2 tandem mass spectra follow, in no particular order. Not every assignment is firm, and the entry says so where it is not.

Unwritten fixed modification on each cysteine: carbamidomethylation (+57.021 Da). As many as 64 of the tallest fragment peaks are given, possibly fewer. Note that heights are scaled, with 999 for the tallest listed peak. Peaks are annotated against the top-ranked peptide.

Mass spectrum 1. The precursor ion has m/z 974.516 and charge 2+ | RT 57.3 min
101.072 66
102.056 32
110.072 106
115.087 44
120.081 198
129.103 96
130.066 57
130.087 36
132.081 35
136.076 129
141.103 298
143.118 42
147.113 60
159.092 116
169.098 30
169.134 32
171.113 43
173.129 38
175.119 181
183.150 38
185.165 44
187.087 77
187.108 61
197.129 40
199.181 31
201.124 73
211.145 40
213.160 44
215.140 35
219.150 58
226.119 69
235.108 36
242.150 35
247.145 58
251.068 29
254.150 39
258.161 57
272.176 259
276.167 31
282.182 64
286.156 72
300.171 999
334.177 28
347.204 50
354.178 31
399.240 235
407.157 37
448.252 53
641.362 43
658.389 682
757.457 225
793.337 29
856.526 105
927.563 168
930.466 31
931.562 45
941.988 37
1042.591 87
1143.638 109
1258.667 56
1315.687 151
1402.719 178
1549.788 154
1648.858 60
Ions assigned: 120.081 = immonium F; 143.118 = internal AV-CO; 159.092 = immonium W; 169.134 = internal VP-CO; 171.113 = internal AV; 175.119 = y1; 183.150 = internal PL-CO; 197.129 = internal VP; 211.145 = internal PL; 215.140 = internal LT; 219.150 = internal VF-CO; 235.108 = internal FS; 247.145 = internal VF; 258.161 = internal WV-CO; 272.176 = a2; 276.167 = y2; 286.156 = internal WV; 300.171 = b2; 334.177 = internal VFS; 347.204 = y3; 399.240 = b3; 407.157 = internal FSGD; 448.252 = y4; 641.362 = y6-NH3; 658.389 = y6; 757.457 = y7; 856.526 = y8; 927.563 = y9; 1042.591 = y10; 1143.638 = y11; 1258.667 = y12; 1315.687 = y13; 1402.719 = y14; 1549.788 = y15; 1648.858 = y16
First choice: IWVFSGDTDAVVPLTATR (prob. 0.50) or IWVFSGDTDAVVPITATR (prob. 0.50)

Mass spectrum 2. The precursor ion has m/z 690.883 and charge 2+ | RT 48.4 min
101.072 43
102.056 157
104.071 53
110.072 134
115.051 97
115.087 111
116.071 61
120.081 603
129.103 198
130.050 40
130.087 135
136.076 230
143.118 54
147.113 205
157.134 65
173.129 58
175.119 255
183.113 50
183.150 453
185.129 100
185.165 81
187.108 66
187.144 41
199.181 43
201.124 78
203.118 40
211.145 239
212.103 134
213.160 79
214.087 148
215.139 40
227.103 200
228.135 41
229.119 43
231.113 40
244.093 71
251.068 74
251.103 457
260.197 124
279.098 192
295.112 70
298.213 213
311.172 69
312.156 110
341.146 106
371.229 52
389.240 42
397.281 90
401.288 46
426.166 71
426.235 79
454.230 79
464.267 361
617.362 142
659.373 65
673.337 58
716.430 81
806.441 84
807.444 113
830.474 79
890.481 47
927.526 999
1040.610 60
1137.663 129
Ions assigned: 102.056 = immonium E; 115.051 = b2; 175.119 = y1; 244.093 = b3; 311.172 = internal PNV; 341.146 = b4; 401.288 = y3; 426.235 = a5; 454.230 = b5; 464.267 = y8^2; 617.362 = y5; 716.430 = y6; 830.474 = y7; 927.526 = y8; 1040.610 = y9; 1137.663 = y10
First choice: GGEPLPNVSELLR (prob. 0.50) or GGEPLPNVSELIR (prob. 0.50)

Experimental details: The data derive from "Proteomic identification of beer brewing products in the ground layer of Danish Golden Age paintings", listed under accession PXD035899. Conditions of this sample: material: painting ground layer (canvas). Digestion enzyme: trypsin. MS2 spectra: HCD, acquired on Q Exactive HF.